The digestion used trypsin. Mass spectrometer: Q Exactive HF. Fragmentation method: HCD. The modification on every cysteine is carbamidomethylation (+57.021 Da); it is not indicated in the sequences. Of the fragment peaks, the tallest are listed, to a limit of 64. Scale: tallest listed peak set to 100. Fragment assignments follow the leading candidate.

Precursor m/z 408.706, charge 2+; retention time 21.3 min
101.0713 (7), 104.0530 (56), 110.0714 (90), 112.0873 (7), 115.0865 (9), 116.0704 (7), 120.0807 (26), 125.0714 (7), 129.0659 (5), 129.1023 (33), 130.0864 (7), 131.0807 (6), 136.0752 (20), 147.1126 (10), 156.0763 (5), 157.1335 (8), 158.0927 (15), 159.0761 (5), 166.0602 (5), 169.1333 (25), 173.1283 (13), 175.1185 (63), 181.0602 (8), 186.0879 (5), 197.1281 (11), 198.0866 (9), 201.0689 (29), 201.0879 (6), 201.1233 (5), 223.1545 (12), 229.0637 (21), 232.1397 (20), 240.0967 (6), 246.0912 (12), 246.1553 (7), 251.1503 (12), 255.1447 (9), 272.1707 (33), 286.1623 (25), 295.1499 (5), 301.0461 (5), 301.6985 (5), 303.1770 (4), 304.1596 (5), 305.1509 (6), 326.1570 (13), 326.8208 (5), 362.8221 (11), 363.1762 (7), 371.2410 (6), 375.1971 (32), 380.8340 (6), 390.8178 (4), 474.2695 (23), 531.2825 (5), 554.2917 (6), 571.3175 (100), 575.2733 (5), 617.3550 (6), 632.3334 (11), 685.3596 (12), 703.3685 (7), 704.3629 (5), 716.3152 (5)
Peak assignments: {"175.12": "y1 +R", "304.16": "y2 +E", "375.20": "y3 +A", "474.27": "y4 +V", "571.32": "y5 +P", "286.16": "y5++", "685.36": "y6 +N", "246.09": "b2 +MN", "158.09": "y1-NH3", "554.29": "y5-NH3", "229.06": "b2-NH3", "104.05": "immonium M", "112.09": "immonium R-NH3"}
Possible peptides:
#1 MNPVAER, secure
Calculated monoisotopic mass: 815.3960 Da
Intensity explained: 39%
Cleavages seen: 6 of 6
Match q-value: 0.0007
Neutral mass: 815.397 Da